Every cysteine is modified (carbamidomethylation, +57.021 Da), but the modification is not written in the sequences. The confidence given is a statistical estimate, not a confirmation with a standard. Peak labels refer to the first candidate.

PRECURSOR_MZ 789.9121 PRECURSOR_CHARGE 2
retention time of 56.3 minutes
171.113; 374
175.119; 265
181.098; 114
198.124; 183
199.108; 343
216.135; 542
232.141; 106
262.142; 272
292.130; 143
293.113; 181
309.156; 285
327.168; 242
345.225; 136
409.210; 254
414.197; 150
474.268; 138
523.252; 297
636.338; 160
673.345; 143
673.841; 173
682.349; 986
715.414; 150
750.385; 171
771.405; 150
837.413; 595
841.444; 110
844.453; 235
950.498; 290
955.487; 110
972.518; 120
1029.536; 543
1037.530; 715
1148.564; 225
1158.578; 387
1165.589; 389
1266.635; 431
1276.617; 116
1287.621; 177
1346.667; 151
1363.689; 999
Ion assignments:
mz,ion
262.142,y2 +DK
409.210,y3 +F
523.252,y4 +N
636.338,y5 +L
750.385,y6 +N
837.413,y7 +S
950.498,y8 +L
1037.530,y9 +S
1165.589,y10 +Q
1266.635,y11 +T
1363.689,y12 +P
682.349,y12++
216.135,b2 +SK
1148.564,y10-NH3
1346.667,y12-NH3
673.345,y12-H2O++
673.841,y12-NH3++
198.124,b2-H2O
199.108,b2-NH3
309.156,internal PTQ-H2O
327.168,internal PTQ
414.197,internal PTQS
Ranked matches:
1) SKPTQSLSNLNFDK: 0.99
Mods: none | Elemental formula: C68H111N19O24 | Calculated monoisotopic mass: 1577.8049 Da | Intensity explained: 69% | Neutral mass: 1577.810 Da
Another precursor seems to contribute: GAYEEGQEQLEAVR (2+), giving y1 175.119, b3 292.130, y3 345.225, y4 474.268, y6 715.414, y7 844.453, y8 972.518, y9 1029.536, y10 1158.578, y11 1287.621

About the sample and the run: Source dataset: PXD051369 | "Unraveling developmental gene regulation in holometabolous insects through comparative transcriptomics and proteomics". The sample comes from Bombyx mori. Protease for the digest: trypsin. For these measurements the instrument was Orbitrap Exploris 480 and fragmentation was done by HCD.